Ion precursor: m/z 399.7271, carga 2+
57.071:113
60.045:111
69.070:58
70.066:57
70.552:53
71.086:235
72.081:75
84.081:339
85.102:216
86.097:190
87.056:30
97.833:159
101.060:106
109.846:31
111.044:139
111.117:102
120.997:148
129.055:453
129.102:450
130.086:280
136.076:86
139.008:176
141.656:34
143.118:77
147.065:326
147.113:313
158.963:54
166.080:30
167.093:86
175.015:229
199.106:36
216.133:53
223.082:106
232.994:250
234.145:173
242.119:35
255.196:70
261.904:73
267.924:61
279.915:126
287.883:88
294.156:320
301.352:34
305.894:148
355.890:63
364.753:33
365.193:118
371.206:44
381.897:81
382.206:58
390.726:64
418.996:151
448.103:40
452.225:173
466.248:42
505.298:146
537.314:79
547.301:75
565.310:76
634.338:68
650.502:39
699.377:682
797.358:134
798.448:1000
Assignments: 147.113 -> y1 +K, 234.145 -> y2 +S, 505.298 -> y5 +ASI, 699.377 -> y6 +H(cam), 294.156 -> b2 +VH(cam), 365.193 -> b3 +A, 452.225 -> b4 +S, 565.310 -> b5 +I, 129.102 -> y1-H2O, 130.086 -> y1-NH3, 216.133 -> y2-H2O, 547.301 -> b5-H2O, 537.314 -> a5, 390.726 -> p-H2O^2, 798.448 -> p, 60.045 -> S immonium, 72.081 -> V immonium, 84.081 -> K-NH3 immonium, 86.097 -> L/I immonium
Best hit: VH(cam)ASISK - 85%
Mods: carbamidomethylation on H2; Chemical formula: C34H59N11O11; Calculated monoisotopic mass: 797.4396 Da; Precursor error: +0.1 ppm; Share of listed intensity explained: 50%; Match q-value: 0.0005; Species: Flavobacterium johnsoniae; Neutral mass: 797.440 Da; Order taken from the database: none

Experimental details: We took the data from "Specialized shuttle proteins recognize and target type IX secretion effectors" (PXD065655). The sample analysed here came from Flavobacterium johnsoniae. Sample conditions: strain: CJ1827 (streptomycin-resistant derivative of ATCC 17061); material: cell lysate; medium: Casitone Yeast Extract (CYE); extract: anti-GFP co-immunoprecipitation after DSSO cross-linking. Cleavage enzyme: trypsin. Source instrument: Q Exactive Plus. Note that fragments of known charge are reported as if singly charged.